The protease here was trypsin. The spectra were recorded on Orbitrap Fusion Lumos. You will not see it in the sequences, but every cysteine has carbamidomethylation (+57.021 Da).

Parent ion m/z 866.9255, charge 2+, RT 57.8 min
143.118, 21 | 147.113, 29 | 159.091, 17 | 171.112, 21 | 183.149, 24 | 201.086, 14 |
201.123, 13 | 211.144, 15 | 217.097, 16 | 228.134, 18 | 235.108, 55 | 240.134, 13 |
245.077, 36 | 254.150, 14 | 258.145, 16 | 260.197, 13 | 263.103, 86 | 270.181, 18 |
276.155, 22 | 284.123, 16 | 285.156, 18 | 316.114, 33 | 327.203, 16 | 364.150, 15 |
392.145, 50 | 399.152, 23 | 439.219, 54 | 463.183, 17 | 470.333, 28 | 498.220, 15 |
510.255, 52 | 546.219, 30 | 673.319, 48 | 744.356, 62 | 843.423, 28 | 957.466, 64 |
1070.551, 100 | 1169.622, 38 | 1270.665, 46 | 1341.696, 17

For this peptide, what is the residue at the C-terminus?
Lysine, K.

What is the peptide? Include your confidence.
{"FDEATVLNVAYAYEK": "99%"}

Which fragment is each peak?
147.11 y1; 276.16 y2; 439.22 y3; 510.26 y4; 673.32 y5; 744.36 y6; 843.42 y7; 957.47 y8; 1070.55 y9; 1169.62 y10; 1270.67 y11; 1341.70 y12; 263.10 b2; 392.15 b3; 463.18 b4; 258.15 y2-H2O; 546.22 b5-H2O; 235.11 a2; 364.15 a3; 143.12 VA-CO internal; 171.11 VA internal; 201.09 EA internal; 201.12 TV internal; 228.13 LN internal; 245.08 DE internal; 285.16 NVA internal; 316.11 DEA internal; 327.20 VLN internal

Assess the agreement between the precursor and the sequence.
The computed m/z is 866.9251; the error is therefore +0.5 ppm.

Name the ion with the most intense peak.
For m/z 1070.551, the assignment is y9: the last 9 residues (LNVAYAYEK), charge 1+.

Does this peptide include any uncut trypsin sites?
The peptide contains none.